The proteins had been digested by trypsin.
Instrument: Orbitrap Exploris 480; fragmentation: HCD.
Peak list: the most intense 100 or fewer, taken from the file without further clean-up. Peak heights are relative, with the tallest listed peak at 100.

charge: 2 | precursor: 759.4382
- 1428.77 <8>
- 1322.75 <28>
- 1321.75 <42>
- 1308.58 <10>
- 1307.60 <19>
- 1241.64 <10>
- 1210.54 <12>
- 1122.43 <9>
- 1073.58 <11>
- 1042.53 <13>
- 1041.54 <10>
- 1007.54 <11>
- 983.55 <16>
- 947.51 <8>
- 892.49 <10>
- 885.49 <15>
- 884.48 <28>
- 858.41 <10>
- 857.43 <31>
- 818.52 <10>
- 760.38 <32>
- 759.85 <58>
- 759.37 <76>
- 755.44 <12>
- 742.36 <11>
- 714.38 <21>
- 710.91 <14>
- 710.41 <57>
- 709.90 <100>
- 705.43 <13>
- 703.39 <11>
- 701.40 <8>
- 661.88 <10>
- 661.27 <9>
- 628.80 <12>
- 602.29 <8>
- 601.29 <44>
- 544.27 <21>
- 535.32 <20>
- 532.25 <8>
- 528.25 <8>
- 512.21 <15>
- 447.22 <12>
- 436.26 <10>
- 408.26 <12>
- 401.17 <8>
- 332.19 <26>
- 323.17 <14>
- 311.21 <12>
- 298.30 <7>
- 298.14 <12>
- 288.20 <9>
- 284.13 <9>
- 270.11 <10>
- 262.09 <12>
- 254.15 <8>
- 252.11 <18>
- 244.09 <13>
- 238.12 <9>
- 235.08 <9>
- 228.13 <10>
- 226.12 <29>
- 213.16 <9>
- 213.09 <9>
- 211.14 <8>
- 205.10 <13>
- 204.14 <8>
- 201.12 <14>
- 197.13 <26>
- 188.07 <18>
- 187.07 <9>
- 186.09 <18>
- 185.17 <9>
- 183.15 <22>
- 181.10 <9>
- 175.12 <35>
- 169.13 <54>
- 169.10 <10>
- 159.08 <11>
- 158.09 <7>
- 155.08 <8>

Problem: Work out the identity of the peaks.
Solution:
a2 169.13
GAG internal 186.09
b2 197.13
y2 204.14
PGA internal 226.12
N[+0.9840]GA internal 244.09
GPN[+0.9840] internal 270.11
PPGA internal 323.17
y4 332.19
PPGAI internal 436.26
y5 447.22
b6 535.32
y6 544.27
y7 601.29
y16²⁺ 709.90
y16²⁺ 13C 710.41
y16²⁺ 13C2 710.91
y8 714.38
y10 884.48
y10 13C 885.49
y11 983.55
y15 1321.75
y15 13C 1322.75

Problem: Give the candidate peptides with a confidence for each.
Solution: VPPGAIVGIIGPN[+0.9840]GAGK
Chance of being right: 0.99
Not ruled out: none in contention